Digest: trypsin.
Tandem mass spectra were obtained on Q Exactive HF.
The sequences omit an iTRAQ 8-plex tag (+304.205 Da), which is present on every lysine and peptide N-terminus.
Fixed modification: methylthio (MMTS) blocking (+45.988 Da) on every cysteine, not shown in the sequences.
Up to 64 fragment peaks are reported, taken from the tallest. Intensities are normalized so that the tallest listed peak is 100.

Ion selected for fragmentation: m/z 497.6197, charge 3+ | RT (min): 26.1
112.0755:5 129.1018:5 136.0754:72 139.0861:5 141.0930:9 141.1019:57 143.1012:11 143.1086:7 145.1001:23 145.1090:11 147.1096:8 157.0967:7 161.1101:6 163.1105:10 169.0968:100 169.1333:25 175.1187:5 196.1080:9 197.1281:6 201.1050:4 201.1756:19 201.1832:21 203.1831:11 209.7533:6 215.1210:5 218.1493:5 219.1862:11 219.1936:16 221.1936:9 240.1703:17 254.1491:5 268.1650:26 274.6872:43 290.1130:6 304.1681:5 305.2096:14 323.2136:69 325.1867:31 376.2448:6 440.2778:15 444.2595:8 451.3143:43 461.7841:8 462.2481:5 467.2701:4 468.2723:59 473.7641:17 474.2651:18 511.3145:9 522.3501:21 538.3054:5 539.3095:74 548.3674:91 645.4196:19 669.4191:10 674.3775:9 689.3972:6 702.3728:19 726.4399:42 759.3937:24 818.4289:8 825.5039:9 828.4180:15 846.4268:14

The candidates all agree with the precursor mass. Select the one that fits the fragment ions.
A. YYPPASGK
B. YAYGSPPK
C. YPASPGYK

Answer: B
Matching b and y ions: 2 for A, 10 for B and 2 for C.

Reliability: secure
Assignments: y1 at 451.3143; y2 at 548.3674; y2++ at 274.6872; y3 at 645.4196; y3++ at 323.2136; b1 at 468.2723; b2 at 539.3095; b3 at 702.3728; b4 at 759.3937; b5 at 846.4268; b5-H2O at 828.4180; a1 at 440.2778; a2 at 511.3145; a3 at 674.3775; a5 at 818.4289; Y immonium at 136.0754; cleaved tag at 305.2096